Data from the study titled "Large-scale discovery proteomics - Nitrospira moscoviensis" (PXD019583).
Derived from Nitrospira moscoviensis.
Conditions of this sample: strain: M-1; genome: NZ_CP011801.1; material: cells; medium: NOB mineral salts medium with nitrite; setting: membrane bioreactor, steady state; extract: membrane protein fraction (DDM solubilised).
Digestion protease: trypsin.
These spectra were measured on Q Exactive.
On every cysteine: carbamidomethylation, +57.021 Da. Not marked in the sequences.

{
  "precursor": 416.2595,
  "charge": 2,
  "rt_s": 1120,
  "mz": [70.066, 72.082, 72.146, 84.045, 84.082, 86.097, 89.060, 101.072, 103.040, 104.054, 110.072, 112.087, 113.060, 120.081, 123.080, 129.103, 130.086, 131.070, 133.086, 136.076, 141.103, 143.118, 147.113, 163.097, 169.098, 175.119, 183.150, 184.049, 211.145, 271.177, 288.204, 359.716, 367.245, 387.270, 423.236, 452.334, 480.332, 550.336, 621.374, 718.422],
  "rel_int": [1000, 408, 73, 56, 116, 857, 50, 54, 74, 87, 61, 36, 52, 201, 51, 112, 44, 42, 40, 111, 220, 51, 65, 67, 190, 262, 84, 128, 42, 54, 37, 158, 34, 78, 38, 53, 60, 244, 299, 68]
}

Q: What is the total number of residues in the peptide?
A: A total of 7 residues.

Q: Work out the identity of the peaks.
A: imm. P 70.07; imm. V 72.08; imm. L/I 86.10; imm. R-NH3 112.09; imm. Y 136.08; int(PA-CO) 141.10; int(PA) 169.10; y1 175.12; a2 183.15; b2 211.15; y2-NH3 271.18; y2 288.20; y6(2+) 359.72; y3 387.27; y4 550.34; y5 621.37; y6 718.42

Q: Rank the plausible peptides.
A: LPAYVLR 0.99

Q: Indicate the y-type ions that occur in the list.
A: y1, y2, y3, y4, y5 and y6.